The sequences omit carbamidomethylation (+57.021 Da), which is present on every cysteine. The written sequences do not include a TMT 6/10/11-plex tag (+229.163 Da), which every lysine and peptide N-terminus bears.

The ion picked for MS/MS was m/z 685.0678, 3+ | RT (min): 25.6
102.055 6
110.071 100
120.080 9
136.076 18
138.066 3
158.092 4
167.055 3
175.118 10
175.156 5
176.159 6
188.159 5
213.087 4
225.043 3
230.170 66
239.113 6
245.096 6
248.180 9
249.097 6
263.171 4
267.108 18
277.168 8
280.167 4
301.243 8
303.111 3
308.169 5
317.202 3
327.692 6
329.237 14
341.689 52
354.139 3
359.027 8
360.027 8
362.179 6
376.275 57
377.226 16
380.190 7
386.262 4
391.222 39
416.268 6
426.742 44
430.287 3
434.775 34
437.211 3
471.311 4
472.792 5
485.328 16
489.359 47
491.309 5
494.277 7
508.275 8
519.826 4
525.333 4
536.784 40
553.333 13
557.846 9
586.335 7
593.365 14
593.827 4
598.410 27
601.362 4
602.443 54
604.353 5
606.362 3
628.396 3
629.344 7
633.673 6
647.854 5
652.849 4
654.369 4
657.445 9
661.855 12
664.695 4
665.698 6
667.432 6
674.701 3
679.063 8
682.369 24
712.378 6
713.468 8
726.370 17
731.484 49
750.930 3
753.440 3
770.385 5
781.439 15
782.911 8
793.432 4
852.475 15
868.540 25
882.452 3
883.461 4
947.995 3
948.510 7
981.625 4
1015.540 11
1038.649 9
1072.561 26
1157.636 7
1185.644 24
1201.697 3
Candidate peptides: {"VSHEVAYGLHELLK": "99%"}
Modified residues: only the fixed ones; Formula: C89[13C]8H155N21[15N]2O25; Calculated mass: 2052.1774 Da; Mass error: +2.1 ppm; Bonds covered: 13 of 13; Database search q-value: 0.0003
Matched peaks: [(376.275, "y1"), (489.359, "y2"), (602.443, "y3"), (731.484, "y4"), (868.540, "y5"), (434.775, "y5++"), (981.625, "y6"), (1038.649, "y7"), (519.826, "y7++"), (1201.697, "y8"), (601.362, "y8++"), (750.930, "y11++"), (329.237, "b1"), (416.268, "b2"), (553.333, "b3"), (277.168, "b3++"), (682.369, "b4"), (341.689, "b4++"), (781.439, "b5"), (391.222, "b5++"), (852.475, "b6"), (426.742, "b6++"), (1015.540, "b7"), (508.275, "b7++"), (1072.561, "b8"), (536.784, "b8++"), (1185.644, "b9"), (661.855, "b10++"), (726.370, "b11++"), (782.911, "b12++"), (713.468, "y4-H2O"), (652.849, "b10-H2O++"), (301.243, "a1"), (525.333, "a3"), (753.440, "a5"), (679.063, "precursor-H2O+++"), (239.113, "int HE-CO"), (249.097, "int HE-H2O"), (267.108, "int HE"), (308.169, "int GLH"), (354.139, "int SHE"), (362.179, "int LHE-H2O"), (380.190, "int LHE"), (437.211, "int HEVA"), (102.055, "E immonium"), (110.071, "H immonium"), (136.076, "Y immonium"), (230.170, "tag ion")]

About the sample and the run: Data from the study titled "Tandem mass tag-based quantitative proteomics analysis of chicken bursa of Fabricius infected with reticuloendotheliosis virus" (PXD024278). Derived from Gallus gallus. Conditions of this sample: strain: specific-pathogen-free chicken; material: bursa of Fabricius; fraction: 5. The proteins underwent trypsin digestion. Fragmentation was carried out by HCD, with Q Exactive Plus as the instrument.